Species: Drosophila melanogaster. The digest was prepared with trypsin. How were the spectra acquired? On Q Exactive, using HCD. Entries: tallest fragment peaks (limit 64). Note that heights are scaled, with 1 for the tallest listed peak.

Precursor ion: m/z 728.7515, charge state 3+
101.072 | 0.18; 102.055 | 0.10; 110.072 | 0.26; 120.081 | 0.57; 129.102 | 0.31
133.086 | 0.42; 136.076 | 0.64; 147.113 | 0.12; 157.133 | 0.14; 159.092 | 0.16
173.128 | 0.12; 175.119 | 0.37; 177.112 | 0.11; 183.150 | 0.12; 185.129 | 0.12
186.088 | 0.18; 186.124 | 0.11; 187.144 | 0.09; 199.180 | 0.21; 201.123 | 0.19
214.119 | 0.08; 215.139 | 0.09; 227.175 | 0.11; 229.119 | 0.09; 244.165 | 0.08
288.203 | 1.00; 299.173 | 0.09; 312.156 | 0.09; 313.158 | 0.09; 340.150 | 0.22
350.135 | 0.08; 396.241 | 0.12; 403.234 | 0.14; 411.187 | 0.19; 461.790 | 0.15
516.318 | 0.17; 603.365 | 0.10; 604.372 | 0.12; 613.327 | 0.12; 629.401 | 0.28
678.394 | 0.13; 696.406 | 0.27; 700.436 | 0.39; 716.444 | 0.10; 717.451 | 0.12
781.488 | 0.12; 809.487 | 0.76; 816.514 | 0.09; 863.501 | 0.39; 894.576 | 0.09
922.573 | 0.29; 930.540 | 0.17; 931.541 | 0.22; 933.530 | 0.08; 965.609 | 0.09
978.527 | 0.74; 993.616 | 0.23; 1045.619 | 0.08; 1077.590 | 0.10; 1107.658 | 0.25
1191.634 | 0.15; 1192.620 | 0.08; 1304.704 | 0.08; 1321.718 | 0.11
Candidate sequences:
  DIRPLTLLANVDYALLDLR [99%]
Elemental formula: C99H166N26O29
Theoretical neutral mass: 2183.2314 Da
Intensity explained: 65%
Cleavages seen: 14 of 18
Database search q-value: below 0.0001
From protein: Nuclear RNA export factor 2 (nxf2, Q9VV73)
Residues: 213-231
Taxon: Drosophila melanogaster
Observed mass: 2183.233 Da
Order not shown by the fragments: D1-I2, R3-T6
Ions assigned:
m/z 136.08: immonium Y
m/z 157.13: internal-LA-CO
m/z 175.12: y1
m/z 185.13: internal-LA
m/z 186.09: internal-AN
m/z 186.12: internal-NV-CO
m/z 187.14: internal-LT-CO
m/z 199.18: internal-LL-CO
m/z 201.12: a2
m/z 214.12: internal-NV
m/z 215.14: internal-LT
m/z 227.18: internal-LL
m/z 229.12: b2
m/z 288.20: y2
m/z 299.17: internal-LAN
m/z 350.14: internal-DYA
m/z 396.24: b7-H2O^2+
m/z 403.23: y3
m/z 461.79: b8^2+
m/z 516.32: y4
m/z 629.40: y5
m/z 678.39: b6-H2O
m/z 696.41: b6
m/z 700.44: y6
m/z 781.49: a7
m/z 809.49: b7
m/z 863.50: y7
m/z 894.58: a8
m/z 922.57: b8
m/z 965.61: a9
m/z 978.53: y8
m/z 993.62: b9
m/z 1077.59: y9
m/z 1107.66: b10
m/z 1191.63: y10